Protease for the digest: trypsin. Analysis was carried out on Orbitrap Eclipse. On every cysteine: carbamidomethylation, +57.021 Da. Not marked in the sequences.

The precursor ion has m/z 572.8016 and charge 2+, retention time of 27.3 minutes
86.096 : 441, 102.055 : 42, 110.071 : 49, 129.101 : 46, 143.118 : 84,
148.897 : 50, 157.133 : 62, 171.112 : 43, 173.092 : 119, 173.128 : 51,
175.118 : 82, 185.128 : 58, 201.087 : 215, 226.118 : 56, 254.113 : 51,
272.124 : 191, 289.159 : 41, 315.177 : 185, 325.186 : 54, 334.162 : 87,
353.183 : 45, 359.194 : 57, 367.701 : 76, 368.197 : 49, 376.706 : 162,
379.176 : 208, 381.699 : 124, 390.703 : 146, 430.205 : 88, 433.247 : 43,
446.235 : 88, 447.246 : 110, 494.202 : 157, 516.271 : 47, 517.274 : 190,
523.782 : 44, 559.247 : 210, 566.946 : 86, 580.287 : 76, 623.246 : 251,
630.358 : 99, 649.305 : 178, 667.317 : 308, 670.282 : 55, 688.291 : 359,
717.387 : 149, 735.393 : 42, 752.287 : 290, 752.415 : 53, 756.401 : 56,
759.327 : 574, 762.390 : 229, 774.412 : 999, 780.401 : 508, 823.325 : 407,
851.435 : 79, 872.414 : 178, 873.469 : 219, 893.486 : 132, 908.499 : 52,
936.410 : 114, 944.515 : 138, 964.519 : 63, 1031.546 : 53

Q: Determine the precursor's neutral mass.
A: A neutral mass of 1143.589 Da follows from (m/z − 1.00728) × 2.

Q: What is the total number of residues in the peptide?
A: 12 residues long.

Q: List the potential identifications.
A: EAAVGSLASSPR
Estimated probability: 99%

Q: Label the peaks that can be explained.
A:
m/z 774.41: y8+
m/z 86.10: immonium L/I
m/z 201.09: b2+
m/z 272.12: b3+
m/z 517.27: y5+
m/z 717.39: y7+
m/z 944.52: y10+
m/z 173.09: a2+
m/z 630.36: y6+
m/z 446.24: y4+
m/z 175.12: y1+
m/z 359.19: y7++
m/z 756.40: y8-H2O+
m/z 254.11: b3-H2O+
m/z 353.18: b4-H2O+
m/z 102.06: a1+
Likely also present: KDHGAASILAEEDGM[Oxidation]R, charge 3, m/z 572.61; its peaks: y3+ 379.18, y4+ 494.20, y5+ 623.25, b7+ 667.32, y6+ 752.29, b8+ 780.40, y7+ 823.33, b9+ 893.49, y8+ 936.41, b10+ 964.52